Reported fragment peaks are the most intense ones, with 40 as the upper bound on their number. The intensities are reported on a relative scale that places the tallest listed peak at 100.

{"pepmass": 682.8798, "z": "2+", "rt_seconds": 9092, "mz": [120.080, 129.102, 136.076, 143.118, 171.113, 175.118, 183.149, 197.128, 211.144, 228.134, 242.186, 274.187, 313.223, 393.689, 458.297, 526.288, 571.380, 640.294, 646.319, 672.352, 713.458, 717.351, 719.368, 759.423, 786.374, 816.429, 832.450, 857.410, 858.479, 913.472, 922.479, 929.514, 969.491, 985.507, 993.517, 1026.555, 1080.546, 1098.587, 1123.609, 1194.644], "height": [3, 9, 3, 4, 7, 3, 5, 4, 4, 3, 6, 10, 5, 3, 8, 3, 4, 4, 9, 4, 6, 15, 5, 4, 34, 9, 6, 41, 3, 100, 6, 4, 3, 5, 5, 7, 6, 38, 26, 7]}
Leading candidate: AVAPLPVAGEADVR
How sure: almost certain
Calculated monoisotopic mass: 1363.7460 Da
Precursor error: -0.7 ppm
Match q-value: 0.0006
Source protein: DNA primase (dnaG, A0A2I1HZG0)
Protein positions: 587-600
Precursor neutral mass: 1363.745 Da
Peak identities: a(2) = 143.118, b(2) = 171.113, y(1) = 175.118, internal-PL-28 = 183.149, internal-PV = 197.128, internal-PL = 211.144, internal-VAG = 228.134, y(2) = 274.187, y(6) = 646.319, y(7) = 717.351, y(9) = 913.472, y(10) = 1026.555, y(11) = 1123.609, y(12) = 1194.644

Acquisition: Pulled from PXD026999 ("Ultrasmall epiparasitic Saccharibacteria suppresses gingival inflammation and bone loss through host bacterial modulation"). Sample origin: Schaalia odontolytica. Cells grown 24 h in BHI; SDS boiling, freeze-thaw and washes to purify cell walls; mutanolysin release of cell wall proteins; FASP trypsin digestion; C18 cleanup; nanoLC-MS/MS on Orbitrap Fusion. Conditions of this sample: material: cell wall; medium: brain heart infusion (BHI) broth; time: 24 h growth; extract: mutanolysin-released cell wall proteins. Cleaved with trypsin. MS instrument: Orbitrap Fusion.